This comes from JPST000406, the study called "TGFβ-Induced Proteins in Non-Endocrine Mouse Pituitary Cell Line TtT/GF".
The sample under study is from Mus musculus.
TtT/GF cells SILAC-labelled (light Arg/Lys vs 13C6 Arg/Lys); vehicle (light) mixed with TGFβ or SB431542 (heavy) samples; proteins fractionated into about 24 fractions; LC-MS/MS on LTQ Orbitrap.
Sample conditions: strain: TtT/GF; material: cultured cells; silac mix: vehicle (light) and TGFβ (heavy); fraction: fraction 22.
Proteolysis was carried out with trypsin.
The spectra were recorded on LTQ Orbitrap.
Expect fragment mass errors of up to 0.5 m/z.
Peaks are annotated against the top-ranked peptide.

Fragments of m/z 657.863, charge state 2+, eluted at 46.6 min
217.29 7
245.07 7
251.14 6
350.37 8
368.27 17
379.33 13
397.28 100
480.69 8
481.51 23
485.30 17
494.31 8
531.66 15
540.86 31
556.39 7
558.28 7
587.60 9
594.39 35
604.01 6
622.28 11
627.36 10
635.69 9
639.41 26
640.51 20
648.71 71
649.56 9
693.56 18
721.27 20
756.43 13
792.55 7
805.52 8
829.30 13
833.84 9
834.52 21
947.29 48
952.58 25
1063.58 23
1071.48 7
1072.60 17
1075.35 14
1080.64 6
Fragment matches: b2-H2O at 217.29; y3-H2O at 350.37; y3 at 368.27; y4 at 481.51; y9++ at 540.86; y5 at 594.39; b5 at 622.28; prec-H2O++ at 648.71; y6 at 693.56; b6 at 721.27; y7 at 792.55; b7 at 834.52; b8 at 947.29; y8 at 952.58; y9-NH3 at 1063.58; b9 at 1075.35; y9 at 1080.64
Interpretation: AYQC[Carbamidomethyl]VVLLQSK[Label:13C(6)] 99%
Elemental formula: C52[13C]6H97N15O17S; Matched intensity: 53%; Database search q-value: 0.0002; From protein: Arginine--tRNA ligase, cytoplasmic (Rars1, Q9D0I9); Protein's organism: Mus musculus; Neutral mass: 1313.711 Da; Residues the ladder does not order: A1-Y2, S10-K11